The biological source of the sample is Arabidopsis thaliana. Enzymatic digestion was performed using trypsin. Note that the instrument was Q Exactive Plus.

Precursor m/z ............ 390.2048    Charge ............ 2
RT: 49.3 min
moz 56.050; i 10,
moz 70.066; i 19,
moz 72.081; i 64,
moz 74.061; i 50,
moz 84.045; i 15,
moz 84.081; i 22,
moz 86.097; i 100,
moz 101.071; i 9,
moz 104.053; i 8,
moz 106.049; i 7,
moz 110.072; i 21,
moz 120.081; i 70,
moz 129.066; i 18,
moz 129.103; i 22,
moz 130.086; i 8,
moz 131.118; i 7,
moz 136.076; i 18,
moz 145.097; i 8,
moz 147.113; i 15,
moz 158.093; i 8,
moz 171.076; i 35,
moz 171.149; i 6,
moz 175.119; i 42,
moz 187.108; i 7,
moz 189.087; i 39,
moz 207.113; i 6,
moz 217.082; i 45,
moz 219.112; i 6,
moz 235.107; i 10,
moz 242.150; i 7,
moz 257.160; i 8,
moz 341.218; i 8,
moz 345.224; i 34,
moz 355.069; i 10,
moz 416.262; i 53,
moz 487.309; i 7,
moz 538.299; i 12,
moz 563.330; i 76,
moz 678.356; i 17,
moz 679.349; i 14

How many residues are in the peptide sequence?
7 amino acid residues.

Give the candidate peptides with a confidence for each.
TDFAAVR
Probability correct: 0.99
Close rivals: none in contention

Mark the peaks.
* 175.119 = y1 +R
* 345.224 = y3 +AV
* 416.262 = y4 +A
* 563.330 = y5 +F
* 678.356 = y6 +D
* 217.082 = b2 +TD
* 158.093 = y1-NH3
* 257.160 = y2-NH3
* 74.061 = a1
* 189.087 = a2
* 219.112 = FA internal
* 242.150 = AAV internal
* 72.081 = Imm-V
* 120.081 = Imm-F

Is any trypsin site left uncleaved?
Missed cleavages: none.